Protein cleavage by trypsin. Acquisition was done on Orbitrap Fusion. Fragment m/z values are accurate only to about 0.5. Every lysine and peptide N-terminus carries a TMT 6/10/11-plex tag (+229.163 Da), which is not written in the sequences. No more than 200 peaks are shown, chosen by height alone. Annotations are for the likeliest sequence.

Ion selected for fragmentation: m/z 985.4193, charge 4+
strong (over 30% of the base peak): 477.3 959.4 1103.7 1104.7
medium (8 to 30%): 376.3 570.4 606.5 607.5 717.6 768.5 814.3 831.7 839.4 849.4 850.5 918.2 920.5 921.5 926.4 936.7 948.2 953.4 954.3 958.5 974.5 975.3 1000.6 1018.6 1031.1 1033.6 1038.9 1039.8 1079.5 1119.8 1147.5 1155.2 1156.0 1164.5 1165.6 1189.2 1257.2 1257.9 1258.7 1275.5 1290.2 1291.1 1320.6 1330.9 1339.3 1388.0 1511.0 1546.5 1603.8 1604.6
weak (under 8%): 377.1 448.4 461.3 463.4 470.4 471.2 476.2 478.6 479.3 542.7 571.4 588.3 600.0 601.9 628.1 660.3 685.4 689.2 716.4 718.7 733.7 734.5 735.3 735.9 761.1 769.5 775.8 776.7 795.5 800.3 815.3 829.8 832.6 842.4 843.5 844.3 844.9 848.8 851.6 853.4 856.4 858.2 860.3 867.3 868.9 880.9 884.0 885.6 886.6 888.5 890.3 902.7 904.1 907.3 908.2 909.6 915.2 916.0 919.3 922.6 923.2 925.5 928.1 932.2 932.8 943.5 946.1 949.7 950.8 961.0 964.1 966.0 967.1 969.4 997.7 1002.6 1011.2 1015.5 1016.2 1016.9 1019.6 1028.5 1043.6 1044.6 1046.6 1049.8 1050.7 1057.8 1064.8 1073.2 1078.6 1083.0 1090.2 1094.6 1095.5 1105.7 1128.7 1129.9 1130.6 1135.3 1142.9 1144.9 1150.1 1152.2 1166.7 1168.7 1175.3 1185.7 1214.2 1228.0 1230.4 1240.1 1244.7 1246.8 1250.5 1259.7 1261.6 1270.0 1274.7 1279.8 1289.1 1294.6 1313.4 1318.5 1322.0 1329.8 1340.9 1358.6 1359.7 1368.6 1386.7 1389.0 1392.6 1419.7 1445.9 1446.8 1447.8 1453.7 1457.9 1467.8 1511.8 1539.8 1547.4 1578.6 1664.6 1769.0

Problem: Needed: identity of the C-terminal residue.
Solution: Lysine, written K.

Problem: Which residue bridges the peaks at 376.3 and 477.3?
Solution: The gap comes to 101.0. The residue that fits is threonine (T), residue mass 101.0.

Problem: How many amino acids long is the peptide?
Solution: It has 30 residues.

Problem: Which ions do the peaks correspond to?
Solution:
b17++ 1103.7
y2+ 477.3
b22-H3PO4++ 1339.3
y3+ 606.5
y5+ 849.4
b22++ 1388.0
y1+ 376.3
y8+ 1164.5
b15++ 974.5
b16++ 1038.9
y6+ 920.5
b7+ 1033.6
y8+ iso1 1165.6
y8-NH3+ 1147.5
y3+ iso1 607.5
b11-NH3+ 1546.5
y4+ 734.5
b15-H3PO4++ 925.5
b11-NH3+ iso1 1547.4
y4-H2O+ 716.4
y10+ 1392.6

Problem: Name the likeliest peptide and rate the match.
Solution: NDNDETDS(ph)PHEAAEIEEPDEEVDEADQETK 0.95

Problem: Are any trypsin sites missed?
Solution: No missed sites.